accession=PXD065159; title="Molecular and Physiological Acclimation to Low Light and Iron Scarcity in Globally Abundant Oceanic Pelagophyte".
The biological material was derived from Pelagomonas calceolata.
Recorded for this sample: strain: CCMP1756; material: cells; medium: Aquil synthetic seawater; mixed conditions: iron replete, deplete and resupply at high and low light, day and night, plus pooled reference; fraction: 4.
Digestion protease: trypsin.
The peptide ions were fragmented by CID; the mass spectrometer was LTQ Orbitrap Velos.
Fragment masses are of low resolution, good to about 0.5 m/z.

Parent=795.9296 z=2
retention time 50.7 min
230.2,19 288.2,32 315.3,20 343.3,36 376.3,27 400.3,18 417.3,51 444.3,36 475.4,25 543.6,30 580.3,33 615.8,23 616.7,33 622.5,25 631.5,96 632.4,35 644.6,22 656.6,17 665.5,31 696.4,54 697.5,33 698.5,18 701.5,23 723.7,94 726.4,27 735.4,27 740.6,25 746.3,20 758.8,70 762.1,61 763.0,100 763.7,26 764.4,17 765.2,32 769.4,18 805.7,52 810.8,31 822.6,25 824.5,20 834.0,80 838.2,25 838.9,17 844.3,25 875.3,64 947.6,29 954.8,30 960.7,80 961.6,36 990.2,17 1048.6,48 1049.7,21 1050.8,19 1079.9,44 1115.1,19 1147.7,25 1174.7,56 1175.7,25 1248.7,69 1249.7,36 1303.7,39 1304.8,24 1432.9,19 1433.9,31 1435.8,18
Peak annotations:
288.2  y2
315.3  a1
343.3  b1
400.3  y3-NH3
417.3  y3 or y7(2+)
444.3  b2
543.6  b3
631.5  y5
632.4  y5 iso1
644.6  b4
701.5  b5
740.6  b6-H2O
947.6  y9
960.7  b8
961.6  b8 iso1
1048.6  y10
1049.7  y10 iso1
1147.7  y11
1174.7  b10
1175.7  b10 iso1
1248.7  y12
1249.7  y12 iso1
1303.7  b11
1304.8  b11 iso1
Top hit: [TMT6plex]-ITVTGGSDVDELR
Probability: 99%
Modifications: a TMT 6/10/11-plex tag on the N-terminus
Molecular formula: C64[13C]4H116N17[15N]O25
Matched intensity: 40%
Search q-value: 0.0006
Measured neutral mass: 1589.845 Da
Residues whose order the peaks leave open: G6-D8, V9-D10, L12-R13